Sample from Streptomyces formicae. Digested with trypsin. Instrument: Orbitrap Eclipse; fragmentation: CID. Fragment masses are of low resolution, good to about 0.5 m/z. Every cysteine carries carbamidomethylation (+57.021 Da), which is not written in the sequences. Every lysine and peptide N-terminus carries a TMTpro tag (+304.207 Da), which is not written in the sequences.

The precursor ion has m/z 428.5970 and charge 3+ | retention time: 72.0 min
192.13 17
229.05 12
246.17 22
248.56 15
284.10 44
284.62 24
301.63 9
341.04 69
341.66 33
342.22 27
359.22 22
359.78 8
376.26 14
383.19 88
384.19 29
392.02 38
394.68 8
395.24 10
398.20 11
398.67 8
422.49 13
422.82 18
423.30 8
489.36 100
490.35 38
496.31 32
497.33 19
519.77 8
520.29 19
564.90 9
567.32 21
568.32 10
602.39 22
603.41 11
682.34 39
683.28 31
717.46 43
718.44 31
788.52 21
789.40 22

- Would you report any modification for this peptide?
  Negative.

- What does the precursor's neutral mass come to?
  The value is 1282.769 Da, the product of (m/z − 1.00728) and 3.

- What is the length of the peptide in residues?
  Residue count: 9.

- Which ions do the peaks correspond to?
  192.13 [y3 2+] | 246.17 [y2] | 248.56 [y4 2+] | 284.10 [y5 2+] | 341.66 [y6 2+] | 359.22 [b4 2+] | 376.26 [b1] | 383.19 [y3] | 384.19 [y3 M+1] | 395.24 [b5 2+] | 398.20 [y7 2+] | 422.82 [precursor-H2O 3+] | 489.36 [b2] | 490.35 [b2 M+1] | 496.31 [y4] | 520.29 [b7 2+] | 567.32 [y5] | 568.32 [y5 M+1] | 602.39 [b3] | 603.41 [b3 M+1] | 682.34 [y6] | 717.46 [b4] | 788.52 [b5]

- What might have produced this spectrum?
  ALLDALHAR
Conf.: confident, 99%
Alternatives: none

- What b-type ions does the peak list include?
  b1, b2, b3, b4, b5 and b7.